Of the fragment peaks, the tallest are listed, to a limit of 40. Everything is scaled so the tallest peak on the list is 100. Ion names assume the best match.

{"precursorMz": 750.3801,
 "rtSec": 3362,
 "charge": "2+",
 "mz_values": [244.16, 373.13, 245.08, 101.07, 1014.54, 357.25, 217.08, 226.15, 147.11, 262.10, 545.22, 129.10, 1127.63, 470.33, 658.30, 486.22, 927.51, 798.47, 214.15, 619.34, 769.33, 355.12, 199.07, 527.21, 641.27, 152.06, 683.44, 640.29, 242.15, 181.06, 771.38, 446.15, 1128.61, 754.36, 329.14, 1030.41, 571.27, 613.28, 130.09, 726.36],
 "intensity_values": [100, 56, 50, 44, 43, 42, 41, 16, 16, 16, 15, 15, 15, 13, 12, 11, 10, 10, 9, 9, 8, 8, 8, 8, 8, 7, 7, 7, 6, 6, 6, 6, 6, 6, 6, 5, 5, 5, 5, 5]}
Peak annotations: y1 +K = 147.11; y2 +P = 244.16; y3 +L = 357.25; y4 +I = 470.33; y6 +NV = 683.44; y7 +D = 798.47; y8 +E = 927.51; y9 +S = 1014.54; y10 +L = 1127.63; b2 +DE = 245.08; b3 +Q = 373.13; b4 +L = 486.22; y1-H2O = 129.10; y1-NH3 = 130.09; y2-H2O = 226.15; y11-H2O^2+ = 619.34; b3-H2O = 355.12; a2 = 217.08; internal QL-CO = 214.15; internal QL = 242.15; internal DNV = 329.14; internal SEDN = 446.15; imm. Q = 101.07
Top candidate: DEQLSEDNVILPK
Reliability: 99%
Precursor error: -3.9 ppm
Intensity explained: 80%
Protein: Seminal plasma protein A3 (P04557)
Location: 26-38
Organism: Bos taurus

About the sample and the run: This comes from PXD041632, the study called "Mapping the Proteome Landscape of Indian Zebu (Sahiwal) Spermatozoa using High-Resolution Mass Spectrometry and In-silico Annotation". The origin of the sample is Bos taurus. Global proteome profiling of spermatozoa from the Indian zebu cattle breed Sahiwal, aiming at a comprehensive catalogue of sperm proteins with sub-organellar and Gene Ontology annotation. Peptides were fractionated by high pH reversed-phase chromatography and analysed in duplicate; there are no comparison groups. Sample details: strain: Sahiwal; material: spermatozoa. The protein sample was treated with trypsin for digestion. The peptides were measured on maXis.